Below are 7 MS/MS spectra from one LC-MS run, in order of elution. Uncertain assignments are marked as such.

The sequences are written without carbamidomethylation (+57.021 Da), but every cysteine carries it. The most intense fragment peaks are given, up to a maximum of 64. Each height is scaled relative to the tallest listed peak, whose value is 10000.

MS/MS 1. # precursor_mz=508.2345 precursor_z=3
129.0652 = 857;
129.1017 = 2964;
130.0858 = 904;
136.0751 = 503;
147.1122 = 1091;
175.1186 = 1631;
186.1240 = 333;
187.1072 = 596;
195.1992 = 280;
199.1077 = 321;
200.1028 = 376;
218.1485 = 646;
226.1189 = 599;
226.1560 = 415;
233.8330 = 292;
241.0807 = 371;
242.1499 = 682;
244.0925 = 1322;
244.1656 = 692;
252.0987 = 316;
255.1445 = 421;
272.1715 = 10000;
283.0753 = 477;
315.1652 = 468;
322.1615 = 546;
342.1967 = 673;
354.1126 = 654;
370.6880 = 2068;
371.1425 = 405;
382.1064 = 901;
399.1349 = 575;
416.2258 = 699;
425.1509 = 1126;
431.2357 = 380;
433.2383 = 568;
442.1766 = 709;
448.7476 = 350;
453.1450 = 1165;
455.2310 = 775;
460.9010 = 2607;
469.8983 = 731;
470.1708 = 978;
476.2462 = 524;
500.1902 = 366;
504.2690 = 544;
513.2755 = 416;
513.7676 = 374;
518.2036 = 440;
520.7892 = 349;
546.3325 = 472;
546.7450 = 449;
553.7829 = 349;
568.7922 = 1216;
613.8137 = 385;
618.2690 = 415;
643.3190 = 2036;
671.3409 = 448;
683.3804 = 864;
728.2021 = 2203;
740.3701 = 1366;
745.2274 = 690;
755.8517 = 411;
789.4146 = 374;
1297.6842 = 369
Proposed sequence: T(ph)STQENVHLSQAK - uncertain; or TS(ph)TQENVHLSQAK - outside chance; or TST(ph)QENVHLSQAK - outside chance
The site of the modification is ambiguous.
Peak assignments (top candidate):
- 129.1017: y1-H2O
- 130.0858: y1-NH3
- 147.1122: y1
- 218.1485: y2
- 342.1967: y6²⁺
- 433.2383: y4
- 448.7476: y8²⁺
- 504.2690: y9-H2O²⁺
- 513.2755: y9²⁺
- 546.3325: y5
- 568.7922: y10-NH3²⁺
- 671.3409: y12²⁺
- 683.3804: y6

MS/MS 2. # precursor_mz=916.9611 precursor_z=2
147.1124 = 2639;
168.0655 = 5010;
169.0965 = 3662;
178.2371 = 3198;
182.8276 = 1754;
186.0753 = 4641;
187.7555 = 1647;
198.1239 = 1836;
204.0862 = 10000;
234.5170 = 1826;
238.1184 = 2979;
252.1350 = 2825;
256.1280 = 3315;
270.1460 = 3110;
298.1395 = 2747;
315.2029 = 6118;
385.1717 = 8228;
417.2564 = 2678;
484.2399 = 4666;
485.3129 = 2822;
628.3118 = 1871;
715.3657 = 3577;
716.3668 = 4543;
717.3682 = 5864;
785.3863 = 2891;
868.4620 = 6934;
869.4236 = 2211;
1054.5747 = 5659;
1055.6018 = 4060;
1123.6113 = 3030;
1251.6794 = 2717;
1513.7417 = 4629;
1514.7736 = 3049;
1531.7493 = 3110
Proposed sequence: SPAEVKS(ph)PGEAKSPAAVK - probable
Bond coverage: 6 of 17
Peak assignments:
- 147.1124: y1
- 238.1184: b3-H2O
- 256.1280: b3
- 298.1395: internal PAE
- 385.1717: b4
- 484.2399: b5
- 485.3129: y5
- 716.3668: y14-NH3²⁺
- 1054.5747: y11
- 1123.6113: y12-H3PO4

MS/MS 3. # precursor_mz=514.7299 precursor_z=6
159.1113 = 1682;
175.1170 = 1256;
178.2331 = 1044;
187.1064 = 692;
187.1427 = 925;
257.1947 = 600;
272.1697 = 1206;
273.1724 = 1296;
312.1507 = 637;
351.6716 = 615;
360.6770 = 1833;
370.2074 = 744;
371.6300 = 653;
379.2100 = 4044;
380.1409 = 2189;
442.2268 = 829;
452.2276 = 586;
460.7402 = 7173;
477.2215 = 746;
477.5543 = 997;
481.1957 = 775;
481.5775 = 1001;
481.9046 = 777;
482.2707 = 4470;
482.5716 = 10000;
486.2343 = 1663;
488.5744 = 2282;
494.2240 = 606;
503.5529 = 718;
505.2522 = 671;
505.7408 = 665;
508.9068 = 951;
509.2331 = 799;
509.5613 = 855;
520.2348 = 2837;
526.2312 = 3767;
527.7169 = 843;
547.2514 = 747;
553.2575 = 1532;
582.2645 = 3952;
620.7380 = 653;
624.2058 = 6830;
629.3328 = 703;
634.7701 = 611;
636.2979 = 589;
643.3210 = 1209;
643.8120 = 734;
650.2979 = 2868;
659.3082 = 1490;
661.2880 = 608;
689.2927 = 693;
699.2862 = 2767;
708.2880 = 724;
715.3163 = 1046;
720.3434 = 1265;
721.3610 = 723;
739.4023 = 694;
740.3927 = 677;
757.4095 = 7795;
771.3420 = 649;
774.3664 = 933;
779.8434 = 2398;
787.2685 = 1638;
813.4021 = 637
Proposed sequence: SASQERS(ph)LDEGVSVEGEKEHEPHSSHR - uncertain; or S(ph)ASQERSLDEGVSVEGEKEHEPHSSHR - outside chance; or SAS(ph)QERSLDEGVSVEGEKEHEPHSSHR - outside chance
The site of the modification is ambiguous.
Peak assignments (top candidate):
- 175.1170: y1
- 312.1507: y5²⁺
- 351.6716: y6-H2O²⁺
- 360.6770: y6²⁺
- 477.2215: y12³⁺
- 477.5543: y12³⁺+i
- 486.2343: y4
- 520.2348: y13³⁺
- 527.7169: b9²⁺
- 553.2575: y14³⁺
- 582.2645: y15³⁺
- 620.7380: b11²⁺
- 659.3082: b6
- 715.3163: y12²⁺
- 720.3434: y6
- 771.3420: y13-NH3²⁺
- 779.8434: y13²⁺

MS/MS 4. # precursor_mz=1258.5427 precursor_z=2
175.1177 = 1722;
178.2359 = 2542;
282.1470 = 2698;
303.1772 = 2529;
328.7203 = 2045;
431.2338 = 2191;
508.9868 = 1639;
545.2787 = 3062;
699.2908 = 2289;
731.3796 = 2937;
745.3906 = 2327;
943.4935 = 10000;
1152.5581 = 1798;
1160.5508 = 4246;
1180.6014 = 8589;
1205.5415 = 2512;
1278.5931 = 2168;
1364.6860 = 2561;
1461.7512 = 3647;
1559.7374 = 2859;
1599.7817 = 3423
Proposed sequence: AAPTTSSSSS(ph)PPSPAS(ph)PTSLNQGAR - uncertain; or AAPTTS(ph)SSSSPPSPAS(ph)PTSLNQGAR - outside chance; or AAPTTSSS(ph)SSPPSPAS(ph)PTSLNQGAR - outside chance; or AAPTTSS(ph)SSSPPSPAS(ph)PTSLNQGAR - outside chance
The site of the modification is ambiguous.
Peak assignments (top candidate):
- 175.1177: y1
- 282.1470: internal PPS
- 303.1772: y3
- 431.2338: y4
- 545.2787: y5
- 731.3796: y15-H3PO4²⁺
- 745.3906: y7
- 943.4935: y9
- 1180.6014: y12-H3PO4
- 1278.5931: y12
- 1364.6860: y14-H3PO4
- 1461.7512: y15-H3PO4
- 1559.7374: y15

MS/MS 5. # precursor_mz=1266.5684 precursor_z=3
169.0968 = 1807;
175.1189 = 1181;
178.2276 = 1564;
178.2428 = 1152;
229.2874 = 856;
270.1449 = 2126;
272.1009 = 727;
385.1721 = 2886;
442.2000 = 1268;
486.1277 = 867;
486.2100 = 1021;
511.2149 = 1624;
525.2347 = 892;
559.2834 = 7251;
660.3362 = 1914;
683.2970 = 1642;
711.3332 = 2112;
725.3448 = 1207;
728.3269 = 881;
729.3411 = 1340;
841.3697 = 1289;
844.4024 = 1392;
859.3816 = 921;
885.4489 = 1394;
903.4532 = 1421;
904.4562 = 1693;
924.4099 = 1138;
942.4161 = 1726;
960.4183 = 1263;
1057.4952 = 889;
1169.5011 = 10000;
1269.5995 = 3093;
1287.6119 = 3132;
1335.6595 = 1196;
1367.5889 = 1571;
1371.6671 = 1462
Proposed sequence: SATPATDGSATPATDGSVTPATDGSITPAT(ph)DGSVTPATDR - outside chance; or SATPATDGSATPATDGSVTPATDGSITPATDGS(ph)VTPATDR - outside chance; or SATPATDGSATPATDGSVTPATDGSIT(ph)PATDGSVTPATDR - outside chance
The site of the modification is ambiguous.
Peak assignments (top candidate):
- 175.1189: y1
- 270.1449: internal ATP
- 385.1721: internal PATD
- 559.2834: y5
- 660.3362: y6
- 683.2970: b8-H2O
- 841.3697: b10-H2O
- 859.3816: b10
- 885.4489: y9-H2O
- 903.4532: y9
- 942.4161: b11-H2O
- 960.4183: b11
- 1057.4952: b12
- 1269.5995: y13-H3PO4
- 1367.5889: y13

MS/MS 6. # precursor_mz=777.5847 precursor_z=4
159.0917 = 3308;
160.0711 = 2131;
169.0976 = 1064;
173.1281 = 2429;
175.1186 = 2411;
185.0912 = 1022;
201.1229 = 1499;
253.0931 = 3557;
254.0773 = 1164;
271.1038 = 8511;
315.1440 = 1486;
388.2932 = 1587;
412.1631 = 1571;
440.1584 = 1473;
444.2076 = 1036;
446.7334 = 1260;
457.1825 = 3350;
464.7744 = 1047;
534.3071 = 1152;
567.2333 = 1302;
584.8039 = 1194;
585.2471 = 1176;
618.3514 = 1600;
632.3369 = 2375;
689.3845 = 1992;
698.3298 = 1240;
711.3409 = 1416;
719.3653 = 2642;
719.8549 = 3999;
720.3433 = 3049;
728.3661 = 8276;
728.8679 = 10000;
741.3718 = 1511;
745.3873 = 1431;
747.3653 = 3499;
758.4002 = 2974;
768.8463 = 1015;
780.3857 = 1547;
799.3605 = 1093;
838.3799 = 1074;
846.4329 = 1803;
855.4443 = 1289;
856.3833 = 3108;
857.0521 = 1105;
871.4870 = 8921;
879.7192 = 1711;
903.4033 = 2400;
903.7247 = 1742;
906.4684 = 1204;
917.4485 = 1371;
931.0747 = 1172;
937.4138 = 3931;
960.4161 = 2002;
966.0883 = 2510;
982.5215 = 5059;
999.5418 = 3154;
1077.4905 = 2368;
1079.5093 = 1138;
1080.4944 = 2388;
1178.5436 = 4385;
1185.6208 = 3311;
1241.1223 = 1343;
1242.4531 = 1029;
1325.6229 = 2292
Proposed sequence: ISTASGDGRHY(ph)CYPHFTCAVDTENIR - outside chance; or ISTASGDGRHYCY(ph)PHFTCAVDTENIR - outside chance; or ISTAS(ph)GDGRHYCYPHFTCAVDTENIR - outside chance; or IST(ph)ASGDGRHYCYPHFTCAVDTENIR - outside chance
The site of the modification is ambiguous.
Peak assignments (top candidate):
- 173.1281: a2
- 175.1186: y1
- 201.1229: b2
- 632.3369: y5
- 747.3653: y6
- 846.4329: y7
- 1077.4905: y9
- 1178.5436: y10
- 1325.6229: y11

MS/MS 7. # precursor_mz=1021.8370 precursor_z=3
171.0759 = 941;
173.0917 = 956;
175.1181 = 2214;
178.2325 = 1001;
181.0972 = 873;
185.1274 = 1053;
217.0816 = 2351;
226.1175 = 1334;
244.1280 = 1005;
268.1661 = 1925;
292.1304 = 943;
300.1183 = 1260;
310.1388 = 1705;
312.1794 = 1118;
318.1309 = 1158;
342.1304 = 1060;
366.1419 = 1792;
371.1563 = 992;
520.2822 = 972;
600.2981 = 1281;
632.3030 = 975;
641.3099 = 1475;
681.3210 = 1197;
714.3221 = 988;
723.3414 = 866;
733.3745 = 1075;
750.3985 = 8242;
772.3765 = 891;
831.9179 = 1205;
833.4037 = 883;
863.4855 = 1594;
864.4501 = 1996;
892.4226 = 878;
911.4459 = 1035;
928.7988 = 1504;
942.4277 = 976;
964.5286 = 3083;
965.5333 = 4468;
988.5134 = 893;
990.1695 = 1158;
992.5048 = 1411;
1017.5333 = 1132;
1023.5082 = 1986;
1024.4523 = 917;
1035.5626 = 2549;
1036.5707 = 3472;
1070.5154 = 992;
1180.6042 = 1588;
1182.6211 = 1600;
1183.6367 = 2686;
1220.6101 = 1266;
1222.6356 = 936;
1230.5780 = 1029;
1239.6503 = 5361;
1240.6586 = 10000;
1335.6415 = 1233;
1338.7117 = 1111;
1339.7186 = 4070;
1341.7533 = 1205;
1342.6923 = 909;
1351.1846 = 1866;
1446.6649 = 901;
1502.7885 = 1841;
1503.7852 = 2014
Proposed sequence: LAT(ph)PEDKQDIDKQYVGFATLPNQVHR - probable
Bond coverage: 11 of 25
Peak assignments:
- 175.1181: y1
- 185.1274: b2
- 268.1661: b3-H3PO4
- 312.1794: y2
- 342.1304: internal PED
- 366.1419: b3
- 733.3745: y6-NH3
- 750.3985: y6
- 863.4855: y7
- 964.5286: y8
- 1035.5626: y9
- 1182.6211: y10
- 1222.6356: y11-NH3
- 1239.6503: y11
- 1338.7117: y12

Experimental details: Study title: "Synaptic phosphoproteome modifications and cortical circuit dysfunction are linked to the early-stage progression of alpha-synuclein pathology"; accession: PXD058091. Taxonomy: Mus musculus. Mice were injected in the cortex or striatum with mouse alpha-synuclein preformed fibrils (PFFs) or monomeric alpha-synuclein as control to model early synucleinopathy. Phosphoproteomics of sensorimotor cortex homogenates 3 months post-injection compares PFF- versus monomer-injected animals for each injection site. Experimental condition: strain: C57; material: sensorimotor cortex homogenate; treatment: alpha-synuclein preformed fibrils; time: 3 months post-injection; extract: phosphopeptide enrichment (PolyMAC). Enzyme: trypsin. Peptides were fragmented with HCD and the spectra were recorded on Orbitrap Fusion Lumos.